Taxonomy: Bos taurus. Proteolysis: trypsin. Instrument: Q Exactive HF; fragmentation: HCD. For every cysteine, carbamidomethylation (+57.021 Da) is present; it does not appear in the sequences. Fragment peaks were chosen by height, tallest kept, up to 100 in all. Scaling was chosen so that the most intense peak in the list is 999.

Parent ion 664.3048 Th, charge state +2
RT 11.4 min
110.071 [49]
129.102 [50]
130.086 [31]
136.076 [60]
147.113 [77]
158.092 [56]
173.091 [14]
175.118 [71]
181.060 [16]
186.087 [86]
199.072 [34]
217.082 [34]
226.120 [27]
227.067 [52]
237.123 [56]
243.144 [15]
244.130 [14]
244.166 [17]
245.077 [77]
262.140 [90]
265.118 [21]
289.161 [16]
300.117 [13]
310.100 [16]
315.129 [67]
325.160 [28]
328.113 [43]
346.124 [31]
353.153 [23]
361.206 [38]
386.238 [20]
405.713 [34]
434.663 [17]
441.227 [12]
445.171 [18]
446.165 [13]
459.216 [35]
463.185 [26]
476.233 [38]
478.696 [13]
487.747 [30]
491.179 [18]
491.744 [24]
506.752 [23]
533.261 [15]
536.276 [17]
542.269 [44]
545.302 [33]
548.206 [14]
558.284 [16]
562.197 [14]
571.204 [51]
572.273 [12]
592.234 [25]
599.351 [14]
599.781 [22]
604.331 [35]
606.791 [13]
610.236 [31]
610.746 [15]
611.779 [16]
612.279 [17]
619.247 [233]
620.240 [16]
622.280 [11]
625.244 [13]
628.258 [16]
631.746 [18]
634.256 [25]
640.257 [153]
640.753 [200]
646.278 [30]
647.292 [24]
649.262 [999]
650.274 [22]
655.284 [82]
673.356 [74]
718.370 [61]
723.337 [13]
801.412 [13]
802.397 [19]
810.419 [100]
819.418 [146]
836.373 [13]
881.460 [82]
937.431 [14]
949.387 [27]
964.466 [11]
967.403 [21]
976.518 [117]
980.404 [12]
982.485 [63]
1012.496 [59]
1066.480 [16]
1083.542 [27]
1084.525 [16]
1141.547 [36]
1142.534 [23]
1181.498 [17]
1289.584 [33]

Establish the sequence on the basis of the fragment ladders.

A neutral mass of 1326.595 Da follows from the precursor at m/z 664.3048 with charge 2+.

Take water plus a proton (19.018) as the start and read the y series from the C-terminus:
y1 147.113: +128.095 = K
y2 262.140: +115.027 = D
y3 361.206: +99.066 = V
y4 476.233: +115.027 = D
y5 604.331: +128.098 = K
y6 718.370: +114.039 = N
y7 819.418: +101.048 = T
y8 982.485: +163.067 = Y
y9 1083.542: +101.057 = T
From the final y ion to the full peptide (MH+): 244.06 = a gap consistent with D + E

Stepping through the b ions from the N-terminus, beginning from a proton (1.007):
b2 245.077: +244.070 = a gap consistent with D + E, or M(+15.99) + P
b3 346.124: +101.047 = T
b5 610.236: +264.112 = a gap consistent with T + Y
b? 967.403: +357.167 = a stretch that the mass alone does not identify
b? 1066.480: +99.077 = V
b? 1181.498: +115.018 = D
Between the last b ion and the whole peptide (MH+ - H2O): 128.09 = K

Combined: [244.070 Da]TYTNKDVDK. These steps give only the mass of each gap.

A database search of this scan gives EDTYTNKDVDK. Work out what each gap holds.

- ED: calculated 244.070, observed 244.070
Whole peptide: calculated 1326.594 Da, measured 1326.595.

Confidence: firm
Interpreted peaks: 129.102 (y(1)-18); 130.086 (y(1)-17); 136.076 (Y immonium); 147.113 (y(1)); 217.082 (a(2)); 227.067 (b(2)-18); 244.130 (y(2)-18); 245.077 (b(2)); 262.140 (y(2)); 328.113 (b(3)-18); 346.124 (b(3)); 361.206 (y(3)); 459.216 (y(4)-17); 476.233 (y(4)); 491.179 (b(4)-18); 491.744 (y(8)^2+); 533.261 (y(9)-18^2+); 542.269 (y(9)^2+); 592.234 (b(5)-18); 599.781 (y(10)^2+); 604.331 (y(5)); 610.236 (b(5)); 718.370 (y(6)); 801.412 (y(7)-18); 802.397 (y(7)-17); 819.418 (y(7)); 949.387 (b(8)-18); 964.466 (y(8)-18); 967.403 (b(8)); 982.485 (y(8)); 1066.480 (b(9)); 1083.542 (y(9)); 1181.498 (b(10))